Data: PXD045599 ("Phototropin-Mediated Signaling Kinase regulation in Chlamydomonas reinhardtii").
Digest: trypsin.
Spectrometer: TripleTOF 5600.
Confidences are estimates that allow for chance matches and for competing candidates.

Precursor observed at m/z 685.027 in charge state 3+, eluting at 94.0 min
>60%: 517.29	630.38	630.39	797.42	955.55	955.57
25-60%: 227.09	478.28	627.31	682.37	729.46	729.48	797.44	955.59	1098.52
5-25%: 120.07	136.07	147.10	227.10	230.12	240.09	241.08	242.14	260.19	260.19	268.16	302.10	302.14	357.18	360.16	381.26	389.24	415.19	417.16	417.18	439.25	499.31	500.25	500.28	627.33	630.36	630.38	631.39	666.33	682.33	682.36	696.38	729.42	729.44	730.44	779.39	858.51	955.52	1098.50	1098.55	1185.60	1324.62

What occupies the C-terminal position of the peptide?
K (lysine).

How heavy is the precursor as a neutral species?
Multiplying (m/z − 1.00728) by 3 gives a neutral mass of 2052.059 Da.

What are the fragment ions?
260.19 → y2
389.24 → y3
517.29 → y4
630.38 → y5
729.46 → y6
858.51 → y7
955.55 → y8
478.28 → y8++
1185.60 → y10
417.18 → b4
627.31 → b6
797.42 → b8
1098.50 → b11
1324.62 → b13
666.33 → b7-H2O
268.16 → int. PLG
302.10 → int. ADD
357.18 → int. GLAD
360.16 → int. PFD
415.19 → int. LADD

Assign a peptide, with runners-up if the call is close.
GPFDPLGLADDPEVLQELK (0.99)

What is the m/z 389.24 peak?
Peak m/z 389.24 -> y3: the last 3 residues (ELK), charge 1+.

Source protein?
Chlorophyll a-b binding protein, chloroplastic (lhcb5, Q9FEK6), residues 214 to 232.